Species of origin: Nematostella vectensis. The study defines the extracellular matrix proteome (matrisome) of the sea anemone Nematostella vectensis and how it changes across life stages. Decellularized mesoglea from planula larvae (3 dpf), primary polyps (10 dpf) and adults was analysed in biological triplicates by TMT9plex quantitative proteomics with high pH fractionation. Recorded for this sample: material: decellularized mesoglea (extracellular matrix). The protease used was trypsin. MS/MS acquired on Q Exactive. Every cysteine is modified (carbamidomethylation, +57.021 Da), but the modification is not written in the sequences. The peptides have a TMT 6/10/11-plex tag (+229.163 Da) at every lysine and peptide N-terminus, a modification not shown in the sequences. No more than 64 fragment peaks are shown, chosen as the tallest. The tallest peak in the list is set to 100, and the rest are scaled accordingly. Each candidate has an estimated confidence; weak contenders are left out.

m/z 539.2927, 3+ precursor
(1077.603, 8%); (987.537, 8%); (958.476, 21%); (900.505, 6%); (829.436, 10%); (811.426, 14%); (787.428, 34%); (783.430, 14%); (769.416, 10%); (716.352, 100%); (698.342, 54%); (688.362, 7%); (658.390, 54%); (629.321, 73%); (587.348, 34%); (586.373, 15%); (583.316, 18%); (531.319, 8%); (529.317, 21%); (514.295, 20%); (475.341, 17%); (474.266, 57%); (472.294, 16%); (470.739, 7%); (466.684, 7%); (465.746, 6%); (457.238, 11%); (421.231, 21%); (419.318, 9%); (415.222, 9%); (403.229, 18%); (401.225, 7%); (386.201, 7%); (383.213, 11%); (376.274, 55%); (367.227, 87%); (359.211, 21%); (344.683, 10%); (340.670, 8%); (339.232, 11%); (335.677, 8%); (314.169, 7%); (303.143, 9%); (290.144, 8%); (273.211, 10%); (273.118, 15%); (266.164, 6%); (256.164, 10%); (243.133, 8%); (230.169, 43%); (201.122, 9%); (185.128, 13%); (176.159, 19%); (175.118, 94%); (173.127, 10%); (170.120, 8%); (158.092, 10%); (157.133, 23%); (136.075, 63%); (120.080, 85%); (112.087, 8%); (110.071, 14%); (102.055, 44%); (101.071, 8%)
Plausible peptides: {"HFN[Deamidated]SLEALALDR": 0.99}
Modified residues: deamidation on N3 | Formula: C69[13C]4H115N18[15N]O22 | Mass error: -0.4 ppm | Explained intensity: 72% | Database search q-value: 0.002 | Protein: DNA helicase (NEMVEDRAFT_v1g238226, A7RH48) | Measured neutral mass: 1614.856 Da | Residues the ladder does not order: none
Interpreted peaks: 716.352 b4, 175.118 y1, 367.227 b1, 120.080 imm F, 629.321 b3, 474.266 y4, 658.390 y6, 698.342 b4-H2O, 102.055 imm E, 230.169 whole tag, 787.428 y7, 587.348 y5, 157.133 AL-CO internal, 958.476 b6, 514.295 b2, 403.229 y3, 273.118 y2-NH3, 110.071 imm H, 811.426 b5-H2O, 185.128 AL internal, 339.232 a1, 457.238 y4-NH3, 173.127 SL-CO internal, 829.436 b5, 769.416 y7-H2O, 158.092 y1-NH3, 256.164 ALA internal, 201.122 SL internal, 415.222 b5++, 290.144 y2, 243.133 LE internal, 112.087 imm R-NH3, 987.537 y9, 386.201 y3-NH3, 470.739 b6-H2O++, 314.169 LEA internal, 688.362 a4, 900.505 y8